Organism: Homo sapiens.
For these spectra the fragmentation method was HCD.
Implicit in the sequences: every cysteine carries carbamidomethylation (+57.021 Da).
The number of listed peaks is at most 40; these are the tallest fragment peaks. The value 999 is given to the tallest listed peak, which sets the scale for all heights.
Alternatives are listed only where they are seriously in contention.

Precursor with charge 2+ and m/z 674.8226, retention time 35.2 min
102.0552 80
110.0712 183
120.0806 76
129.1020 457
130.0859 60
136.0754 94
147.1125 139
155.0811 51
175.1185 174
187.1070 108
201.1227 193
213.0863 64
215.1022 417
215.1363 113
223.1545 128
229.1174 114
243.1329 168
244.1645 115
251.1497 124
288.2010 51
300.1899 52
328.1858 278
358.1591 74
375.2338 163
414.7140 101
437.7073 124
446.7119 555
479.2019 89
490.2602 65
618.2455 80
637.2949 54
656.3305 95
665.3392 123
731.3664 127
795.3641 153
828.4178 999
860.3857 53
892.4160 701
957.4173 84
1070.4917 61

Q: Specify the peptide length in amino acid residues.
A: 12 amino acid residues.

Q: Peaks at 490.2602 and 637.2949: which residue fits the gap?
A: Taking the difference yields 147.0347, in agreement with methionine (M) with oxidation, residue mass 147.0354.

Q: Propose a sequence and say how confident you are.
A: VDLEPGTM[Oxidation]DSIR 99%

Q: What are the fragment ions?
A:
- Imm-E, 102.0552
- internal PG, 155.0811
- y1, 175.1185
- a2, 187.1070
- internal SI, 201.1227
- b2, 215.1022
- internal LE-CO, 215.1363
- internal DL, 229.1174
- internal LE, 243.1329
- y2, 288.2010
- a3, 300.1899
- b3, 328.1858
- internal DLE, 358.1591
- y3, 375.2338
- y8-CH4SO++, 414.7140
- y8-H2O++, 437.7073
- y8++, 446.7119
- y4, 490.2602
- y5, 637.2949
- y7-CH4SO, 731.3664
- y7, 795.3641
- y8-CH4SO, 828.4178
- y8, 892.4160